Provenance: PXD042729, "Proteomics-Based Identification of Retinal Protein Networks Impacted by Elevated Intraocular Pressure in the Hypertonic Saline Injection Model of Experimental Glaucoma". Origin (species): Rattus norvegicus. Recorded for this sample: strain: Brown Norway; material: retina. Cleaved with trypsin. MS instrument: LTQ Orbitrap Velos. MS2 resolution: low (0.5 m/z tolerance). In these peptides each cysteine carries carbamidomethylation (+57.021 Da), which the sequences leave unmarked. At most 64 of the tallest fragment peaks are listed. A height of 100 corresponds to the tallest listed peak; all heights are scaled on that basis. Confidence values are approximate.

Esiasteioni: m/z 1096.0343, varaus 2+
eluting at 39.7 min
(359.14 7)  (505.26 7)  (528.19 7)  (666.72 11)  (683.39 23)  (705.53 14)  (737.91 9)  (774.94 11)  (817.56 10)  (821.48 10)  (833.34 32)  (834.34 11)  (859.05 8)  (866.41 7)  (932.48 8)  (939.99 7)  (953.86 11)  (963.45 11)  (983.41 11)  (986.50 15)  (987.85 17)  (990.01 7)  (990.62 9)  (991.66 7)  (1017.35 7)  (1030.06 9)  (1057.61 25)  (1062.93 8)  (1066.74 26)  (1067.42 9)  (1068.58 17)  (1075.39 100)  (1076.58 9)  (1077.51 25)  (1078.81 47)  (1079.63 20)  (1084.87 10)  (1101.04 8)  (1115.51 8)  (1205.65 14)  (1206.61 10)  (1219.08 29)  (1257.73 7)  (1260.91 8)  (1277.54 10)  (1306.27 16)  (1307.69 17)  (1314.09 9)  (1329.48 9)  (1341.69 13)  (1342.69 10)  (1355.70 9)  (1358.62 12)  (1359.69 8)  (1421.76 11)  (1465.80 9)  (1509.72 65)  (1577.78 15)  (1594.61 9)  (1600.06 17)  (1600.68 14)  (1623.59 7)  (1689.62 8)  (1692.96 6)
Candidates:
1) DLAQAALSDTESGVQLSNSER | confident
Mods: none; Share of listed intensity explained: 22%; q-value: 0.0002; Source protein: Ciliary rootlet coiled-coil, rootletin (Crocc, A0A8I5ZN13); Location: 457-477
What each peak is: {"y4+": 505.26, "b7+": 683.39, "y6+": 705.53, "y7+": 833.34, "y7+ M+1": 834.34, "y8+": 932.48, "b10+": 986.50, "b11+": 1115.51, "y11+": 1205.65, "y11+ M+1": 1206.61, "b14-NH3+": 1341.69, "b14-NH3+ M+1": 1342.69, "b14+": 1358.62, "b14+ M+1": 1359.69, "y13+": 1421.76, "y16+": 1692.96}